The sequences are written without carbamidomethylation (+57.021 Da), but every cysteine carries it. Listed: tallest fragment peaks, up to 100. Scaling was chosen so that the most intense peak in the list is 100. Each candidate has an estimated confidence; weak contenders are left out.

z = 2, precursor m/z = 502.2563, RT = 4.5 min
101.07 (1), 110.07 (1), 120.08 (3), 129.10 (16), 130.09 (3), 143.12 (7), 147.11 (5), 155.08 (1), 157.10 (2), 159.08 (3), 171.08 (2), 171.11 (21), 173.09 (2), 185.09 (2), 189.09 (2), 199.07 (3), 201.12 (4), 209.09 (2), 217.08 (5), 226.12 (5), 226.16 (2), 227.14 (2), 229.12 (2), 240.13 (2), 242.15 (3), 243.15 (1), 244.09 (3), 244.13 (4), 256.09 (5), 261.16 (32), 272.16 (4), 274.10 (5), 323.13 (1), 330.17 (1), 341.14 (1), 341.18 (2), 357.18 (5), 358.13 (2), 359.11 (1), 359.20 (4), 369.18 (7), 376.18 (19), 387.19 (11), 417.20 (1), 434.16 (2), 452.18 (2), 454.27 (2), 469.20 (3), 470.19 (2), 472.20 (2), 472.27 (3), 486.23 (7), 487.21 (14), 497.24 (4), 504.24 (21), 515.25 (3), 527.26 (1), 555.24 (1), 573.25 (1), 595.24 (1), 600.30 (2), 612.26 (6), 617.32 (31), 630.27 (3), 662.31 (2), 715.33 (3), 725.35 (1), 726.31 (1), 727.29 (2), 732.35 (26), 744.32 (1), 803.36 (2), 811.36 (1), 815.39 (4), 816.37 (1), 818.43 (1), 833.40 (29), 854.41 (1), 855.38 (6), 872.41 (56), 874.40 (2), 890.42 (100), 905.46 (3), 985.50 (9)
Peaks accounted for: {"101.07": "Imm-Q", "129.10": "y1-18", "130.09": "y1-17", "143.12": "a2", "147.11": "y1", "159.08": "int. GT", "171.11": "b2", "189.09": "int. TD-28", "199.07": "int. TD-18", "201.12": "int. DI-28", "217.08": "int. TD", "229.12": "int. DI", "242.15": "int. IQ", "243.15": "y2-18", "244.09": "int. QD", "244.13": "y2-17", "256.09": "int. GTD-18", "261.16": "y2", "272.16": "b3", "274.10": "int. GTD", "357.18": "int. DIQ", "358.13": "int. QDN", "369.18": "b4-18", "376.18": "y3", "387.19": "b4", "417.20": "y7^2", "472.20": "int. DIQD", "486.23": "y4-18", "487.21": "y4-17", "504.24": "y4", "600.30": "y5-17", "617.32": "y5", "715.33": "y6-17", "725.35": "b7-18", "732.35": "y6", "815.39": "y7-18", "816.37": "y7-17", "833.40": "y7", "872.41": "y8-18", "890.42": "y8"}
First choice: IGTDIQDNK
Confidence in the match: 99%
Next best: nothing close
PTMs: none; Formula: C41H70N12O17; Calculated mass: 1002.4982 Da; Neutral mass: 1002.498 Da; Stretches of unproven order: none

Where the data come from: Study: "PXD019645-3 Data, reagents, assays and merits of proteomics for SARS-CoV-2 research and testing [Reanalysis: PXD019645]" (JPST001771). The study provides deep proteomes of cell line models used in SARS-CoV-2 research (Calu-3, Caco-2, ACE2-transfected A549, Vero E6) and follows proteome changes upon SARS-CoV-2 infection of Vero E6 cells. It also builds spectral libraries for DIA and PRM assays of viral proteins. Conditions of this sample: material: cells. enzyme=trypsin. The experiment used Orbitrap Fusion Lumos as its mass spectrometer.